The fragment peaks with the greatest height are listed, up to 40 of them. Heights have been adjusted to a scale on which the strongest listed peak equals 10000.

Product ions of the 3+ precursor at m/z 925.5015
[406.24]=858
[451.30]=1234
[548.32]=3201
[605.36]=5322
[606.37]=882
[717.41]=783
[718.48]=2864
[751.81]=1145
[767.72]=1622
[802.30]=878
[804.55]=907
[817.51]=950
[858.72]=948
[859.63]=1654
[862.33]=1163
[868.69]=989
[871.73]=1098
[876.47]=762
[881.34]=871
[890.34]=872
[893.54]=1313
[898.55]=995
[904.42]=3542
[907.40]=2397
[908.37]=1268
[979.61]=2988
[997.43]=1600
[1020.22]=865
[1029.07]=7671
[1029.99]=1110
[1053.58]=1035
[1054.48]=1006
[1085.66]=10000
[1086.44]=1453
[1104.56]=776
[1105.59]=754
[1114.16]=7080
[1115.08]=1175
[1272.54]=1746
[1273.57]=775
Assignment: (tmtpro)-VHVSEEGTEPEAM(ox)LQVLGPK(tmtpro) (confidence 85%); or another sequence or form (confidence 15%)
Modified residues: a TMTpro tag on the N-terminus, oxidation on M13 and a TMTpro tag on K20; Molecular formula: C109[13C]14H202N26[15N]4O39S; Monoisotopic mass: 2773.4817 Da; Precursor error: +0.3 ppm; Matched intensity: 59%; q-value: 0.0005; Source protein: Gelsolin (GSN, P06396); Location: 258-277; Organism: Homo sapiens; Observed mass: 2773.483 Da; Order taken from the database: V1-E9, P10-Q15
Fragment matches: 451.30: y1, 548.32: y2, 605.36: y3, 606.37: y3 iso1, 718.48: y4, 751.81: y11(2+), 817.51: y5, 979.61: b15(2+), 1020.22: b16-H2O(2+), 1029.07: b16(2+), 1085.66: b17(2+), 1114.16: b18(2+), 1272.54: b9, 1273.57: b9 iso1

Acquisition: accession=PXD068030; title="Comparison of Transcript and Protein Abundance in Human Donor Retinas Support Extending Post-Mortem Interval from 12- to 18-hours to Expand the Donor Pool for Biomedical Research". This sample is of Homo sapiens origin. Conditions of this sample: material: retina (macular punch inferior to fovea); mixed in multiplex: post-mortem interval 12 h and 18 h, 7 donors; fraction: high pH fraction 22% acetonitrile. The protease here was trypsin. For these measurements the instrument was Orbitrap Eclipse and fragmentation was done by CID. Fragment m/z values are accurate only to about 0.5.